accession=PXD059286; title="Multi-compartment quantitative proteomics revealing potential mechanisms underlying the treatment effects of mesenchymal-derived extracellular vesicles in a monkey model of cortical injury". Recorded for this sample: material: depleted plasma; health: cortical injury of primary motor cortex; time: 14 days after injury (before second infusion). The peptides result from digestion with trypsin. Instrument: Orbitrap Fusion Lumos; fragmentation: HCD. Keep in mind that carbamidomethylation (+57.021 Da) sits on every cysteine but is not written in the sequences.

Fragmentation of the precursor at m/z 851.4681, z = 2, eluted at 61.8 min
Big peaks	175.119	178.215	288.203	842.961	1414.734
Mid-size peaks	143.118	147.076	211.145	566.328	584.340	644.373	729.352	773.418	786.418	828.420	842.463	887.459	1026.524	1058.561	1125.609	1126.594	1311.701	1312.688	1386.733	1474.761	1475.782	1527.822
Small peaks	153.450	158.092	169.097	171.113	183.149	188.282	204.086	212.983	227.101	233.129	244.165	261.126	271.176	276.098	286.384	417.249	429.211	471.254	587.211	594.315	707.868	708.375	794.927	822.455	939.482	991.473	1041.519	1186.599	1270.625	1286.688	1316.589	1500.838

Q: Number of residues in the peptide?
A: Peptide length = 14 residues.

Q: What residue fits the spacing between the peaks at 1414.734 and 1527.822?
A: The spacing comes out at 113.088. That corresponds to leucine or isoleucine (L/I), residue mass 113.084.

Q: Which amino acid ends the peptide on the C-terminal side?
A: Arginine (R)

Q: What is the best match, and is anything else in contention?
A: LPYSVVRNEQVEIR (confidence 99%)

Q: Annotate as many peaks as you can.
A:
y(1)-17 158.092
y(1) 175.119
a(2) 183.149
b(2) 211.145
y(2)-17 271.176
y(2) 288.203
y(3) 417.249
y(5) 644.373
b(12)^2 707.868
b(12)^2 iso1 708.375
y(6) 773.418
y(13)-17^2 786.418
y(13)^2 794.927
parent-18^2 842.463
parent-17^2 842.961
y(7) 887.459
y(8)-17 1026.524
b(9) 1058.561
y(9)-17 1125.609
y(11)-17 1311.701
a(12) 1386.733
b(12) 1414.734
y(12)-17 1474.761
b(13) 1527.822

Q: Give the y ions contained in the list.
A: y1, y2, y3, y5, y6, y7 and y13.

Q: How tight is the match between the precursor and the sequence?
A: By calculation the m/z is 851.4678, which means an error of +0.4 ppm.

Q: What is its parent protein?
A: Complement C3 (C3, Q2UVX4, Bos taurus), residues 834 to 847; it is shared, with other genes numbering 2.

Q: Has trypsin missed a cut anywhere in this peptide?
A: Yes; the enzyme missed 1, after R7.